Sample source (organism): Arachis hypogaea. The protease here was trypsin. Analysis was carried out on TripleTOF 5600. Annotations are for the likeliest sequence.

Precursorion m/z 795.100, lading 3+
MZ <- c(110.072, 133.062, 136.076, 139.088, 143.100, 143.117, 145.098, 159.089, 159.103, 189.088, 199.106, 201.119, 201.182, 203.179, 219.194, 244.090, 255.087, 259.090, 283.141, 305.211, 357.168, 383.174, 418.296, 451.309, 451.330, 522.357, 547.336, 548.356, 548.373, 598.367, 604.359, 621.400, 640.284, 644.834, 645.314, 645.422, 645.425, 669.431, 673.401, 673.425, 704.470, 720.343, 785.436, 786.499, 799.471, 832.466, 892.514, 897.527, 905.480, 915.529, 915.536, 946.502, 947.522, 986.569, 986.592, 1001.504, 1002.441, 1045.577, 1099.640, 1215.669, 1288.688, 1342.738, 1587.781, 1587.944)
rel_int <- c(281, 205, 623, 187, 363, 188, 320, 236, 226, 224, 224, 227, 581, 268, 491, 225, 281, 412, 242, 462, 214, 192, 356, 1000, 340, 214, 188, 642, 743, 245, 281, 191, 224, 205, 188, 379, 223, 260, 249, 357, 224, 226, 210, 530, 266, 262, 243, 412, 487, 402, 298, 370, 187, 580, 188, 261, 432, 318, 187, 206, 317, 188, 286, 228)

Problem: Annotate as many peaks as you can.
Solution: tag ion (305.211), b1 (418.296), b2 (547.336), y2 (548.373), b3 (604.359), y4 (704.470), b5 (832.466), b6 (946.502), b7 (1045.577), b10 (1288.688)

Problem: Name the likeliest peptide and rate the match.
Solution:
1. [iTRAQ8plex]-IEGVENVAGDMFLGVPK[iTRAQ8plex] - 99%

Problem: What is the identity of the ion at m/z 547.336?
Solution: m/z 547.336 = b2; the first 2 residues (IE), charge 1+.

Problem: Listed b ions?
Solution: b1, b2, b3, b5, b6, b7 and b10.

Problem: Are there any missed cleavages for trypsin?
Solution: No, none.